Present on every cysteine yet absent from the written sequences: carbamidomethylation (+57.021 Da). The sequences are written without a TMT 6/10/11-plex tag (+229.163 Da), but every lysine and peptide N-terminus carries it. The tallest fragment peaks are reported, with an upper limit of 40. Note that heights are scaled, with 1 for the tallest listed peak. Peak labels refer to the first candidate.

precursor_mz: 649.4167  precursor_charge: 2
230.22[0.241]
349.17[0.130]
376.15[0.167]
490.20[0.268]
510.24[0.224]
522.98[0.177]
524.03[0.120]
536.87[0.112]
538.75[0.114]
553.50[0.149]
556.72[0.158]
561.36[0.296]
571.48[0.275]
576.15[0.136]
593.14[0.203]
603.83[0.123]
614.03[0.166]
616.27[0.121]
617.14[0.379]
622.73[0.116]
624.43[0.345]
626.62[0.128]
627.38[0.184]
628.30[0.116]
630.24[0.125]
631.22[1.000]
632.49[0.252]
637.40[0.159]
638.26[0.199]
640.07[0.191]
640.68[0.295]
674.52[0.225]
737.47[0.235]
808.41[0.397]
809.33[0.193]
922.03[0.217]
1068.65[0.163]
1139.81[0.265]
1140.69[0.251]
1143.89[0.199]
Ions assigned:
* 376.15 = y1 +K
* 624.43 = y3 +TF
* 737.47 = y4 +L
* 808.41 = y5 +A
* 490.20 = b2 +FL
* 561.36 = b3 +A
* 674.52 = b4 +L
* 349.17 = a1
* 640.68 = precursor-H2O++
* 809.33 = y5 isotope
Leading candidate: FLALTFK
Certainty: 99%
Mods: only the fixed ones
Chemical formula: C59[13C]8H106N10[15N]2O13
Calculated mass: 1296.8211 Da
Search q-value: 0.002
From protein: FYVE, RhoGEF and PH domain-containing protein 5 (FGD5, Q6ZNL6)
Protein positions: 656-662

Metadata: Source organism: Homo sapiens. Recorded for this sample: material: bronchoalveolar lavage fluid supernatant; mixed groups: active TB pretreatment and end of treatment in one TMT set; extract: albumin and IgG depleted, C18 StageTip fractionated peptides; fraction: fraction 10. The digestion used trypsin. Which instrument and fragmentation? Orbitrap Fusion Lumos and CID. Fragment tolerance: 0.5 m/z.